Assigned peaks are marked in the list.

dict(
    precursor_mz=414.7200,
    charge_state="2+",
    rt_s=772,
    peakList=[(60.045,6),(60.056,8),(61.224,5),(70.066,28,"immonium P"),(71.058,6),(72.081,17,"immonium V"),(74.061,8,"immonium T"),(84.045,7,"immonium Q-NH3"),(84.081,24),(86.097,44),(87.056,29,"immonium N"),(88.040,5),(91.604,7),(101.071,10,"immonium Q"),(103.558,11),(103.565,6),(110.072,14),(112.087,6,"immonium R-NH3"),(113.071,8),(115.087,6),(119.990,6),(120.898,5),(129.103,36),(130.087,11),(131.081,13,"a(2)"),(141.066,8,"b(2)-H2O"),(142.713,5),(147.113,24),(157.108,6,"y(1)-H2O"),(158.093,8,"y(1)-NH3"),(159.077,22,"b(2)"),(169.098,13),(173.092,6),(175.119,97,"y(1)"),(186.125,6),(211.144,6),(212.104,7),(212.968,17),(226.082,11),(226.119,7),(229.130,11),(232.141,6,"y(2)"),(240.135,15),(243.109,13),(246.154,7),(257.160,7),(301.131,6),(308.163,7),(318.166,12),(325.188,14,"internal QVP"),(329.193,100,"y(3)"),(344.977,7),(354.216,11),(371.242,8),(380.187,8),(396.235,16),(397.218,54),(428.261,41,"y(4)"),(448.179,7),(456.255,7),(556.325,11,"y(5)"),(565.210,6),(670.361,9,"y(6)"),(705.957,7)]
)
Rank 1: GTNQVPGR
Match confidence: 0.99
Alternative assignments: none
Mods: none
Elemental formula: C33H57N13O12
Precursor error: +0.6 ppm
Bonds covered: 6 of 7
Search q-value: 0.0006
Protein: WD repeat-containing protein 91 (WDR91, Q2HJE1)
Residues: 533-540
Organism: Bos taurus
Precursor neutral mass: 827.425 Da
Residues whose order the peaks leave open: G1-T2

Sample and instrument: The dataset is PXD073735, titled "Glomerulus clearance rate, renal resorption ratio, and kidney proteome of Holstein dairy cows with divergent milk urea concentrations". Biological source: Bos taurus. Experimental condition: strain: German Holstein; material: kidney cortex and medulla; medium: total mixed ration, 15% crude protein. The enzyme used for digestion was trypsin. Instrument = Q Exactive HF.